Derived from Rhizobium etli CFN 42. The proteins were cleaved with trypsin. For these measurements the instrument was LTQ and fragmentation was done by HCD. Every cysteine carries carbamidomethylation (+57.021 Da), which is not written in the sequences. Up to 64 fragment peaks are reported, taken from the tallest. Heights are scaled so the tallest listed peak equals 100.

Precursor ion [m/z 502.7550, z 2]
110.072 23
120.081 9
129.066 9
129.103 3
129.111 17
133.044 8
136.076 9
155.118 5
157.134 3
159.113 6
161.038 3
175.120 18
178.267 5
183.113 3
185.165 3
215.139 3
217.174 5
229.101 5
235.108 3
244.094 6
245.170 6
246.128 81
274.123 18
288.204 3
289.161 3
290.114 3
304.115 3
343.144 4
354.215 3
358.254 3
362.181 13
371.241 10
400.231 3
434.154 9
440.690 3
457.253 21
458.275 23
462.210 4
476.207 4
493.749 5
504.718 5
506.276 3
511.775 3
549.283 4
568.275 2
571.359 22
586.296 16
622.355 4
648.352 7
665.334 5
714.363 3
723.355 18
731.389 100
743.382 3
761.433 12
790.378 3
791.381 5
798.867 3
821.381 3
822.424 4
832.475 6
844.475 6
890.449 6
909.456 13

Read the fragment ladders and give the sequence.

The precursor at m/z 502.7550, charge 2+, has a neutral mass of 1003.495 Da.

y series, read from the C-terminus, starting from water plus a proton (19.018):
y1 175.120: +156.102 = R
y3 371.241: +196.121 = a mass that would fit P + V
y4 458.275: +87.034 = S
y5 571.359: +113.084 = L/I
y6 731.389: +160.030 = C(+57.02)
y7 844.475: +113.086 = L/I
MH+ exceeds the last y ion by 160.03, corresponding to C(+57.02)

The b-ion series, read from the N-terminus, with a start of 1.007 (one proton):
b2 274.123: +273.116 = a mass that would fit C(+57.02) + L/I, or S + W
b3 434.154: +160.031 = C(+57.02)

From these steps alone: CLCLS[196.121]R. I and L are not distinguished.

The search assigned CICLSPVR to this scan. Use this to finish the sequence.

196.121 = PV (calculated 196.121)
Its calculated mass is 1003.494 Da, and the precursor gives 1003.495.

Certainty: very high, 99%
Assignments: 731.389 = y6, 246.128 = a2, 458.275 = y4, 571.359 = y5, 274.123 = b2, 175.120 = y1, 371.241 = y3, 434.154 = b3, 133.044 = a1, 844.475 = y7, 493.749 = parent-H2O++, 714.363 = y6-NH3, 354.215 = y3-NH3